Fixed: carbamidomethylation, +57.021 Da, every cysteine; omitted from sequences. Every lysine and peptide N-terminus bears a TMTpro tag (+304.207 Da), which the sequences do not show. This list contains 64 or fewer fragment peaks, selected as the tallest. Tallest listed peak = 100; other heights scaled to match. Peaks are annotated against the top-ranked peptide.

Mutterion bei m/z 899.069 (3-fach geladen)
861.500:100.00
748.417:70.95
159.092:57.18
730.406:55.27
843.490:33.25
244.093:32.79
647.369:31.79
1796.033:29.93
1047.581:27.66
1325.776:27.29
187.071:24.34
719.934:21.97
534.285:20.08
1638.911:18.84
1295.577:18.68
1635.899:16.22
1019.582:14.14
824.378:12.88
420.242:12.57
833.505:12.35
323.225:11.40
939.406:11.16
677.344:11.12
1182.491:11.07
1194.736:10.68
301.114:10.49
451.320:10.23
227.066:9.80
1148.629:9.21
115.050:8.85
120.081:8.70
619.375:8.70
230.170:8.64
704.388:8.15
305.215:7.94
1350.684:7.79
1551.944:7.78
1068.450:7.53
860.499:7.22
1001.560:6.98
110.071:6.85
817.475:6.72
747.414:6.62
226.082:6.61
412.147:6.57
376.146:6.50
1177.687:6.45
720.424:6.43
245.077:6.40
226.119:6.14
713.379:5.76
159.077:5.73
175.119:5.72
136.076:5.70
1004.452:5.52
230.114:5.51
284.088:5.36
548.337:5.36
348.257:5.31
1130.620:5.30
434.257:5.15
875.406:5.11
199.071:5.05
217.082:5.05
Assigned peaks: y2 = 244.093; y3 = 301.114; b1 = 420.242; b2 = 534.285; b3 = 647.369; b4 = 748.417; b5 = 861.500; b6 = 1047.581; b7 = 1148.629; b9 = 1350.684; y1-H2O = 115.050; y2-H2O = 226.082; y2-NH3 = 227.066; y3-NH3 = 284.088; b4-H2O = 730.406; b5-H2O = 843.490; b7-H2O = 1130.620; a3 = 619.375; a4 = 720.424; a5 = 833.505; a6 = 1019.582; GE-CO internal = 159.077; GE internal = 187.071; DT-H2O internal = 199.071; DT internal = 217.082; TQ internal = 230.114; DE internal = 245.077; imm. W = 159.092; cleaved tag = 305.215
Peptide matches:
  DNLTLWTSDTQGDEAEAGEGGE(-h2o)N [0.20]
  DNLTLWTSDT(-h2o)QGDEAEAGEGGEN [0.05]
The peaks do not settle the modification site.

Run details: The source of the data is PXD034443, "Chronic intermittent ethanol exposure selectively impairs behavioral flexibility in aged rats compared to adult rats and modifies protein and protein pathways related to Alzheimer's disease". Organism: Rattus norvegicus. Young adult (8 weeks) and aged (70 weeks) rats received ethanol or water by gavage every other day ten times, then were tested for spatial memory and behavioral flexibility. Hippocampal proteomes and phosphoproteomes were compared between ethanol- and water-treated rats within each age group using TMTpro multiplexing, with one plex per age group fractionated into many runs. Sample conditions: material: hippocampus; time: aged (70 weeks old at start); tmt mix: ethanol gavage and water gavage rats; fraction: 13. The protease used was trypsin. For these measurements the instrument was Q Exactive HF.